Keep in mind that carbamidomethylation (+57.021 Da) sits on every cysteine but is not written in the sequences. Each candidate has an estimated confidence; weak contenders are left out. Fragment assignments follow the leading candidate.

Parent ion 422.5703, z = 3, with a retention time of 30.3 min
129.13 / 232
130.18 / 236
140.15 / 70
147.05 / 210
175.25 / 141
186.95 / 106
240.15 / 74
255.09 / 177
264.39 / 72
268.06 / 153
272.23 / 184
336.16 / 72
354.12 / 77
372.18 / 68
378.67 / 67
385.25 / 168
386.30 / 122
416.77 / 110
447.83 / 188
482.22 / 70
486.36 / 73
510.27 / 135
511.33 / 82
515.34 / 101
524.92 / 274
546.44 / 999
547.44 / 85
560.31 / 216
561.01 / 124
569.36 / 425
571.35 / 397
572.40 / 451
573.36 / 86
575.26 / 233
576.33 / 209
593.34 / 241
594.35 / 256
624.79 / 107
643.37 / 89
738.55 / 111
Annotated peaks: 147.05 y1 | 372.18 y4 | 643.37 y6 | 378.67 y7 2+ | 268.06 b2 | 510.27 b4 | 447.83 b7 2+ | 524.92 b9 2+ | 560.31 b10 2+ | 129.13 y1-H2O | 354.12 y4-H2O | 240.15 a2 | 482.22 a4 | 416.77 precursor-H2O 3+
Peptide: [Gln->pyro-Glu]-QRIEIDRPGAK, secure
Modifications: cyclisation to pyroglutamate on the N-terminus; Formula: C54H92N18O17; Calculated monoisotopic mass: 1264.6888 Da; Precursor mass error: +0.2 ppm; Backbone bonds with an ion: 6 of 10; Neutral mass: 1264.689 Da; Order taken from the database: Q1-R2, I3-E4, D6-R7, P8-G9

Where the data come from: Biological source: Methylorubrum extorquens PA1. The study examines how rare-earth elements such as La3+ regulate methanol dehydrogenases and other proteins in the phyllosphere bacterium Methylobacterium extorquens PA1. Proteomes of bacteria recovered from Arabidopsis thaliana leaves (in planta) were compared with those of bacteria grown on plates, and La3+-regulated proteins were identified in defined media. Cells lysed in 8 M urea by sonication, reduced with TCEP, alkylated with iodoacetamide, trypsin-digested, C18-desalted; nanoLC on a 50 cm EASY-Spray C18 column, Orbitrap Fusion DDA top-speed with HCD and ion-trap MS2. Recorded for this sample: strain: PA1; material: bacterial cells. Proteolysis was carried out with trypsin. The mass spectrometer used was Orbitrap Fusion, with HCD as the fragmentation method. Fragment m/z values are accurate only to about 0.5.